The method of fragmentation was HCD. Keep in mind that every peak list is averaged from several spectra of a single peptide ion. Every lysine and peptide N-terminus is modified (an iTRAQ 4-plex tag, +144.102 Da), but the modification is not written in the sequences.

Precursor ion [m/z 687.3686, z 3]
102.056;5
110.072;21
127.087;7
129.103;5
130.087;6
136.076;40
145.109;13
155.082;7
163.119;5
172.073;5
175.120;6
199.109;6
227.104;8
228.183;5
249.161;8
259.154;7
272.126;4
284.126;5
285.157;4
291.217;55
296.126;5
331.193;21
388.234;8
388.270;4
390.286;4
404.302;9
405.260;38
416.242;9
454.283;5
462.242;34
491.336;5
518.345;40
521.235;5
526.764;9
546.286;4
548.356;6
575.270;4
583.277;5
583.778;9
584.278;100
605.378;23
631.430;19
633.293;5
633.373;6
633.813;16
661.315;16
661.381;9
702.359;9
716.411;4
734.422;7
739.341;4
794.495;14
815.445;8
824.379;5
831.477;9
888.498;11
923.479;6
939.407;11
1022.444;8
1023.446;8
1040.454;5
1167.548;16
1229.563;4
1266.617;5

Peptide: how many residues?
Residues: 13.

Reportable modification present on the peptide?
No reportable modification.

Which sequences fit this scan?
1. KEDFDEDVYIINK (prob. 0.99)

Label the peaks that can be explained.
imm. E: 102.056
imm. Y: 136.076
whole tag: 145.109
y1: 291.217
b3++: 331.193
y2-NH3: 388.234
y2: 405.260
b5++: 462.242
y3: 518.345
b6++: 526.764
b7-H2O++: 575.270
b7++: 584.278
y4: 631.430
b8++: 633.813
b3: 661.381
y5: 794.495
b5: 923.479
b7: 1167.548
b8: 1266.617

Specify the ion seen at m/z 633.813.
Peak at m/z 633.813, assigned b8++: the first 8 residues (KEDFDEDV), charge 2+.

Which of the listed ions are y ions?
y1, y2, y3, y4 and y5.

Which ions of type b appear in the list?
b3, b5, b6, b7 and b8.